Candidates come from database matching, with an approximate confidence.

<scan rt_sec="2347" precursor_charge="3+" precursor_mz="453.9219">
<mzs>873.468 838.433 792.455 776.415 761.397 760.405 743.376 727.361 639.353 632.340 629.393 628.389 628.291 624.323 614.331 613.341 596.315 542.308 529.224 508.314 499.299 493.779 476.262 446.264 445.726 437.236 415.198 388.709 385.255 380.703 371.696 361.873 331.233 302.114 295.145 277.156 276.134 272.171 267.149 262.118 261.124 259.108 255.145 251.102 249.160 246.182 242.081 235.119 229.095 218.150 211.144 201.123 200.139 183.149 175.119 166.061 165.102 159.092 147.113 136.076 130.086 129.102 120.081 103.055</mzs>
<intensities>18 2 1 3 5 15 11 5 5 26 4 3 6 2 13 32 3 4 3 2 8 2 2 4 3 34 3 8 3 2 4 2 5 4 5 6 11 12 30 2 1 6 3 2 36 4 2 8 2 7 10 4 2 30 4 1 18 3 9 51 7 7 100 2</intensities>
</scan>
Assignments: 147.11 (y(1)), 246.18 (y(2)), 508.31 (y(4)), 639.35 (y(5)), 776.42 (y(6)), 388.71 (y(6)++), 873.47 (y(7)), 437.24 (y(7)++), 493.78 (y(8)++), 542.31 (y(9)++), 361.87 (y(9)+++), 277.16 (b(2)), 129.10 (y(1)-H2O), 130.09 (y(1)-NH3), 249.16 (a(2)), 529.22 (internal PHMY), 628.29 (internal PHMYV), 727.36 (internal PHMYVV), 136.08 (imm Y)
Rank 1: IYPLPHMYVVK
How sure: 0.99
Elemental formula: C67H102N14O14S
Calculated mass: 1358.7421 Da
Error: +1.3 ppm
Share of listed intensity explained: 34%
Cleavages seen: 8 of 10
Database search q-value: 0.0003
Measured neutral mass: 1358.744 Da
Residues the ladder does not order: I1-Y2, Y8-V9

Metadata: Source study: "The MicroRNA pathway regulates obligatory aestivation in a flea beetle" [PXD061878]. The sample was sourced from Psylliodes chrysocephalus. Conditions of this sample: material: whole body, adult females (pool of 4). The protease here was trypsin. For these measurements the instrument was Q Exactive and fragmentation was done by HCD.